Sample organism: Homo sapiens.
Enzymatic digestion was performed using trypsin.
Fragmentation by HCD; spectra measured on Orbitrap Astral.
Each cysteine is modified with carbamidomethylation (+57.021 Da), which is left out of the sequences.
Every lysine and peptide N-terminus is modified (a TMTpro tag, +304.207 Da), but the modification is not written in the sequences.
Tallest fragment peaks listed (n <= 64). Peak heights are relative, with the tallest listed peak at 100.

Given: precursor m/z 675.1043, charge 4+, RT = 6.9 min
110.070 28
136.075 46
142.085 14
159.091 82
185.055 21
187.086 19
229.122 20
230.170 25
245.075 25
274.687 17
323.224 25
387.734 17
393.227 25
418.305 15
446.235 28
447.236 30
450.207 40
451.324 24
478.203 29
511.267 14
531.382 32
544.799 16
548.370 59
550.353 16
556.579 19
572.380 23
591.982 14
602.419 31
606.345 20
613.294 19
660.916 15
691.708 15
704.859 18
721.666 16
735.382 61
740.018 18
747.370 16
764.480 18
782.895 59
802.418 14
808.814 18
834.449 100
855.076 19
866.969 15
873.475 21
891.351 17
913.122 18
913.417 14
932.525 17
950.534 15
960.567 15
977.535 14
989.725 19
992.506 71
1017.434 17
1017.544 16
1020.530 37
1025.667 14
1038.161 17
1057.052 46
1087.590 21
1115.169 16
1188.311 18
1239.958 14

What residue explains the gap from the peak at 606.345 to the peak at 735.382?
For a gap of 129.037, the match is glutamate (E), with residue mass 129.043.

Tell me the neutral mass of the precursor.
2696.388 Da, where the mass equals 4 times (m/z − 1.00728).

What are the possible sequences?
1. ATEEVWIPGEGHPESPEPK	very strong, 99%

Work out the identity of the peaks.
110.070 H immonium
159.091 W immonium
274.687 y2(2+)
387.734 y4(2+)
451.324 y1
478.203 int(PGEGH)
548.370 y2
606.345 b3
735.382 b4
782.895 y12(2+)
834.449 b5
1020.530 b6
1087.590 y7